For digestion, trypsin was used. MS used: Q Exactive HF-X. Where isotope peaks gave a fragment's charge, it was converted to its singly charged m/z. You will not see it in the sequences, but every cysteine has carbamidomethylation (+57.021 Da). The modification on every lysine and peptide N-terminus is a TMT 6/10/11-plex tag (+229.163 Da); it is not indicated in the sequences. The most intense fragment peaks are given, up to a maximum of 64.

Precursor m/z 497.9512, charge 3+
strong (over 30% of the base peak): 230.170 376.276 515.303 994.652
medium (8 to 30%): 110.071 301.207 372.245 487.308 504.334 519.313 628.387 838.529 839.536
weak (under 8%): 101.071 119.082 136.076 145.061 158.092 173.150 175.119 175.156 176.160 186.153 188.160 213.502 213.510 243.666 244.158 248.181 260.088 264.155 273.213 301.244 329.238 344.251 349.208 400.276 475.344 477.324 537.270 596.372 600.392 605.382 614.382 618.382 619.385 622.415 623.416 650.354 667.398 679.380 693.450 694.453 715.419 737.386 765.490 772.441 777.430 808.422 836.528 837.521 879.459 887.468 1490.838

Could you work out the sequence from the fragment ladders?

Since the precursor at m/z 497.9512 has charge 3+, its neutral mass is 1490.832 Da.

We read the y series from the C-terminus, starting from water plus a proton (19.018):
y1 376.276: +357.258 = K(+229.16)
y2 504.334: +128.058 = Q
y3 605.382: +101.048 = T
y5 777.430: +172.048 = a mass that would fit D + G
MH+ - last y ion: 714.41 = an unread stretch

Start at 1.007 (a proton) and follow the b series from the N-terminus:
b1 329.238: +328.231 = V with the terminal +229.16
b2 400.276: +71.038 = A
b3 515.303: +115.027 = D
b4 628.387: +113.084 = L/I
b5 715.419: +87.032 = S
b6 772.441: +57.022 = G
b7 887.468: +115.027 = D
Remainder from the last b ion to MH+ minus water: 586.36 = an unread stretch

The spectrum is assigned to VADISGDTQK, calculated mass 1490.835 Da. The ladders do not distinguish L from I.

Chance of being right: 99%
Matched peaks:
- 515.303: b3
- 376.276: y1
- 230.170: intact tag
- 504.334: y2
- 628.387: b4
- 487.308: a3
- 329.238: b1
- 887.468: b7
- 715.419: b5
- 605.382: y3
- 400.276: b2
- 301.244: a1
- 244.158: y2-NH3++
- 772.441: b6
- 260.088: SGD internal
- 777.430: y5
- 101.071: imm(Q)
- 600.392: a4